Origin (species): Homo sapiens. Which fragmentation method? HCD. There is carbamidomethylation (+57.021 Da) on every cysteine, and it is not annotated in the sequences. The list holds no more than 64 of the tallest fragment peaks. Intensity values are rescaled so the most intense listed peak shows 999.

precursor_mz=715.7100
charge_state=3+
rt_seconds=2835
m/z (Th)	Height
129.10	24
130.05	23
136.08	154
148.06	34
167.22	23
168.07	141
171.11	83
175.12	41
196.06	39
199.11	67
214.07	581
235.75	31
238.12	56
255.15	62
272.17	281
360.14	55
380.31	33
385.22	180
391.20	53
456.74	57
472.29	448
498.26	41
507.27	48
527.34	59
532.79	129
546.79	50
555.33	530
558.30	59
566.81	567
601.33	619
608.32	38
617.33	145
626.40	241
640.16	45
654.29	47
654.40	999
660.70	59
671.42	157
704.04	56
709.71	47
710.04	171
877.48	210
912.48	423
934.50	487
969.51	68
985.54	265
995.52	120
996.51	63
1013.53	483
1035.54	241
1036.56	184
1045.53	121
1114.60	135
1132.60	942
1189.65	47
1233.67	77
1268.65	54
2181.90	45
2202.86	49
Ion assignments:
- y10, 1132.60
- y5, 601.33
- y10^2+, 566.81
- y8, 934.50
- b9, 1013.53
- y4, 472.29
- b8, 912.48
- y2, 272.17
- a9, 985.54
- y9, 1035.54
- y7, 877.48
- internal-RLD, 385.22
- precursor-17^3+, 710.04
- imm Y, 136.08
- y11^2+, 617.33
- y10-18, 1114.60
- b9-18, 995.52
- internal-GL, 171.11
- y11, 1233.67
- internal-TP, 199.11
- b9-17, 996.51
- y2-17, 255.15
- y10-17^2+, 558.30
- b8^2+, 456.74
- b12, 1268.65
- b10-18^2+, 546.79
- b9^2+, 507.27
- precursor-18^3+, 709.71
- b9-18^2+, 498.26
- y1, 175.12
- y11-18^2+, 608.32
Ranked matches: {"ERLDGLVETPTGYIESLPR": 0.90}
PTMs: none; Calculated monoisotopic mass: 2144.1113 Da; Error: -1.5 ppm; Residues the ladder does not order: E1-E8, Y13-I14, S16-L17